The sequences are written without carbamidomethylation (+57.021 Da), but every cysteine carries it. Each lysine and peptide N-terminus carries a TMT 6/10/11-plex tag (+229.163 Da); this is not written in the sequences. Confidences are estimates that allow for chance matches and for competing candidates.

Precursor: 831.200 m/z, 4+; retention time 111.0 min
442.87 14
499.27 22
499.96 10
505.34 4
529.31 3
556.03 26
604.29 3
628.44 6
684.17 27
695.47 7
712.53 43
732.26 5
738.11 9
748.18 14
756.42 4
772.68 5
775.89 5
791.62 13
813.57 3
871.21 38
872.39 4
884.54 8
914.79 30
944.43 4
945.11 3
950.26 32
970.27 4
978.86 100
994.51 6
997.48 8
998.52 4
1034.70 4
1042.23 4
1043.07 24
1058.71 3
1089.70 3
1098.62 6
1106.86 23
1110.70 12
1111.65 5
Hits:
1) ADIVQQLLQQGASPNAATTSGYTPLHLAAR, probability 90%
Mods: only the fixed ones; Intensity explained: 77%; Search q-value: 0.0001; Source protein: Ankyrin-3 (Ank3, G5E8K5); Position in protein: 495-524; Organism: Mus musculus
Annotated peaks:
1098.62: y10
871.21: y17^2+
914.79: y18^2+
950.26: y19^2+
978.86: y20^2+
1106.86: y22^2+
738.11: y22^3+
529.31: b3
628.44: b4
756.42: b5
884.54: b6
442.87: b6^2+
997.48: b7
1110.70: b8
556.03: b8^2+
684.17: b10^2+
712.53: b11^2+
748.18: b12^2+
791.62: b13^2+
998.52: b7 isotope
1111.65: b8 isotope

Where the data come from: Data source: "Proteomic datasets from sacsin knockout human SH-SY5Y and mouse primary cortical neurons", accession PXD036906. The sample under study is from Mus musculus. Proteins were cut into peptides with trypsin. Fragmentation method: CID. Fragment tolerance: 0.5 m/z.